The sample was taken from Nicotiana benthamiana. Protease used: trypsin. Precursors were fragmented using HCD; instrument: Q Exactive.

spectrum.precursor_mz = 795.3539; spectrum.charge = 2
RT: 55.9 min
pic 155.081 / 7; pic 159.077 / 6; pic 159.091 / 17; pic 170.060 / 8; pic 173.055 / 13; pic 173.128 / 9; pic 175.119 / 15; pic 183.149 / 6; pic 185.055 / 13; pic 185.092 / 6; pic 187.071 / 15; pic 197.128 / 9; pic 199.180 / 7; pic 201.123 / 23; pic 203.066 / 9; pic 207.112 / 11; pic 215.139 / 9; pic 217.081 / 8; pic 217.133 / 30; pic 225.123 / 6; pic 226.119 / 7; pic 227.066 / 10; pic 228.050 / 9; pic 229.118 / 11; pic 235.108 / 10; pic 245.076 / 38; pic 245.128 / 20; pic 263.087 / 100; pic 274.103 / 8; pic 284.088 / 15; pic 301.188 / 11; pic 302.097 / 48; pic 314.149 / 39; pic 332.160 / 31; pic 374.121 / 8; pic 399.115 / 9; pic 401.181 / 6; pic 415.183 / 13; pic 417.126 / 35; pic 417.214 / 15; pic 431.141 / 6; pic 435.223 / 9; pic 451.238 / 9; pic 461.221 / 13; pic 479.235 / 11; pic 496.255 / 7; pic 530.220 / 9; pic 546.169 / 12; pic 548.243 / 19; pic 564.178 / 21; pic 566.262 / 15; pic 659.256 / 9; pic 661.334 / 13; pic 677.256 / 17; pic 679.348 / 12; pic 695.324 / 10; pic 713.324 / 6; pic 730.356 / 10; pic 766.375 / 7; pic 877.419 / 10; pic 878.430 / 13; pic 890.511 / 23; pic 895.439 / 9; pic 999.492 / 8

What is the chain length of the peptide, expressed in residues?
The peptide is 14 residues long.

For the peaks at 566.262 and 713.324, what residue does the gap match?
Between the peaks lies a gap of 147.062, matching phenylalanine (F), for which the residue mass is 147.068.

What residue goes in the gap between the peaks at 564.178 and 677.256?
Gap of 113.078 observed, consistent with residue mass 113.084 for leucine or isoleucine (L/I).

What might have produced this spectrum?
FSPFSFSLIDGEDE, very strong, 99%

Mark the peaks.
263.087 is y(2) | 302.097 is internal DGE | 314.149 is b(3)-H2O | 245.076 is y(2)-H2O | 417.126 is internal DGED | 332.160 is b(3) | 217.133 is internal PF-CO | 201.123 is internal SL | 564.178 is y(5) | 245.128 is internal PF | 677.256 is y(6) | 187.071 is internal GE | 566.262 is b(5) | 284.088 is internal DGE-H2O | 415.183 is internal IDGE | 173.055 is internal DG | 461.221 is b(4)-H2O | 679.348 is internal PFSFSL | 546.169 is y(5)-H2O | 207.112 is a(2) | 229.118 is internal ID | 695.324 is b(6)-H2O | 235.108 is b(2) | 173.128 is internal SL-CO | 659.256 is y(6)-H2O | 435.223 is internal SFSL | 895.439 is b(8)-H2O | 374.121 is y(3)-H2O | 713.324 is b(6) | 159.077 is internal GE-CO | 185.092 is internal SP | 431.141 is y(4)-H2O

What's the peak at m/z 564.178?
m/z 564.178: y(5), the last 5 residues (DGEDE), charge 1+.

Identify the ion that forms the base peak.
The ion y(2) accounts for m/z 263.087: the last 2 residues (DE), charge 1+.

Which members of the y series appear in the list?
y2, y5 and y6.

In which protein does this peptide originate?
V-type proton ATPase subunit a (LOC107799704, A0A1S4AP74, Nicotiana tabacum), residues 806 to 819.